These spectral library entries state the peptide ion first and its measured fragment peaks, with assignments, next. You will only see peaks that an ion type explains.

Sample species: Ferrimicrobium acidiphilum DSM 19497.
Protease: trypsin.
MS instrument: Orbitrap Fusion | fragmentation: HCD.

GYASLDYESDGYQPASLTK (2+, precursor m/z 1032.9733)
193.097	9	a2
221.093	15	b2
292.130	19	b3
361.150	12	b4-H2O
379.161	12	b4
448.275	19	y4
474.241	12	b5-H2O
589.268	15	b6-H2O
616.369	100	y6
727.403	12	y7-NH3
744.428	25	y7
770.342	13	b7
899.373	15	b8
964.512	40	y9
1079.533	27	y10
1166.570	77	y11
1295.615	64	y12
1449.566	18	b13
1458.676	60	y13
1573.704	83	y14
1686.785	18	y15
Assignment confidence: 0.99

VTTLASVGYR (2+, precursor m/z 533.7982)
173.128	22	a2
175.119	2	y1
183.112	8	b2-H2O
185.092	2	internal TT-H2O
187.143	10	internal TL-CO
197.128	4	internal TL-H2O
201.123	19	b2
203.102	2	internal TT
215.138	9	internal TL
268.165	2	internal TLA-H2O
284.160	25	b3-H2O
286.176	2	internal TLA
298.177	3	internal TTL-H2O
302.170	4	b3
316.184	2	internal TTL
338.183	2	y2
383.216	3	y7(2+)
395.203	12	y3
397.243	6	b4-H2O
415.253	2	b4
424.734	18	y8-H2O(2+)
433.739	3	y8(2+)
468.285	1	b5-H2O
484.265	2	y9(2+)
494.272	11	y4
524.793	3	precursor-H2O(2+)
581.304	49	y5
634.334	2	y6-H2O
652.341	90	y6
765.426	36	y7
848.465	2	y8-H2O
849.451	2	y8-NH3
866.471	100	y8
967.521	20	y9
Assignment confidence: 0.99